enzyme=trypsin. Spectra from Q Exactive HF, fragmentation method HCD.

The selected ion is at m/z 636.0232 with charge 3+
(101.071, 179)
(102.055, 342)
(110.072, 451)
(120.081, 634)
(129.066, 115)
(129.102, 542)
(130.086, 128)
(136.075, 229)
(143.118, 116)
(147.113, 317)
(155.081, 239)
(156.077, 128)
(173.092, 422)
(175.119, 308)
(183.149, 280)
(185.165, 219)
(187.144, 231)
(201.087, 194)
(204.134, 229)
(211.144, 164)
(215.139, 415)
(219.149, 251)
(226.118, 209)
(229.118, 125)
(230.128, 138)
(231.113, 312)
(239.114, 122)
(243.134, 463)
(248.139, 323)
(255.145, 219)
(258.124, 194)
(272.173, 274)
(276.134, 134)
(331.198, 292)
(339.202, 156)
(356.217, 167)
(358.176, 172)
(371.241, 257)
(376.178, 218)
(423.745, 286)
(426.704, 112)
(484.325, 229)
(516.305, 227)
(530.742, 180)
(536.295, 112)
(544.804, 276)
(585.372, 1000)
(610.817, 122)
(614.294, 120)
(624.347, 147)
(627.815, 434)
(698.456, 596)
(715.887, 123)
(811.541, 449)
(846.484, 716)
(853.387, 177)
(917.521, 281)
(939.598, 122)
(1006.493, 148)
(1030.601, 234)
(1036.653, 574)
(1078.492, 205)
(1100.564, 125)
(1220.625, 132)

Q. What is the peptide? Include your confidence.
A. QFVEQHTPQLLTLVPR (0.99)

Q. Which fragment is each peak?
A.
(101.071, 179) [a1+]
(102.055, 342) [immonium E]
(110.072, 451) [immonium H]
(120.081, 634) [immonium F]
(129.066, 115) [?]
(129.102, 542) [?]
(130.086, 128) [?]
(136.075, 229) [?]
(143.118, 116) [?]
(147.113, 317) [?]
(155.081, 239) [?]
(156.077, 128) [?]
(173.092, 422) [?]
(175.119, 308) [y1+]
(183.149, 280) [?]
(185.165, 219) [?]
(187.144, 231) [internal-LT-CO]
(201.087, 194) [?]
(204.134, 229) [?]
(211.144, 164) [?]
(215.139, 415) [internal-LT]
(219.149, 251) [?]
(226.118, 209) [internal-PQ]
(229.118, 125) [internal-VE]
(230.128, 138) [?]
(231.113, 312) [?]
(239.114, 122) [internal-HT]
(243.134, 463) [?]
(248.139, 323) [a2+]
(255.145, 219) [y2-NH3+]
(258.124, 194) [b2-H2O+]
(272.173, 274) [y2+]
(276.134, 134) [b2+]
(331.198, 292) [?]
(339.202, 156) [internal-PQL]
(356.217, 167) [?]
(358.176, 172) [b3-NH3+]
(371.241, 257) [y3+]
(376.178, 218) [b6-H2O++]
(423.745, 286) [?]
(426.704, 112) [b7-H2O++]
(484.325, 229) [y4+]
(516.305, 227) [?]
(530.742, 180) [?]
(536.295, 112) [?]
(544.804, 276) [?]
(585.372, 1000) [y5+]
(610.817, 122) [?]
(614.294, 120) [b5-H2O+]
(624.347, 147) [?]
(627.815, 434) [?]
(698.456, 596) [y6+]
(715.887, 123) [?]
(811.541, 449) [y7+]
(846.484, 716) [?]
(853.387, 177) [b7-NH3+]
(917.521, 281) [?]
(939.598, 122) [y8+]
(1006.493, 148) [?]
(1030.601, 234) [?]
(1036.653, 574) [y9+]
(1078.492, 205) [b9-NH3+]
(1100.564, 125) [?]
(1220.625, 132) [?]

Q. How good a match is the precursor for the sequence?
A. The calculated value is m/z 636.0230, and the resulting error is +0.3 ppm.

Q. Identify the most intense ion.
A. Peak m/z 585.372 -> y5+: the last 5 residues (TLVPR), charge 1+.

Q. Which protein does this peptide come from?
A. Pulmonary surfactant-associated protein B (SFTPB, P07988), residues 337 to 352.

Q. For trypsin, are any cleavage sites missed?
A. None were missed.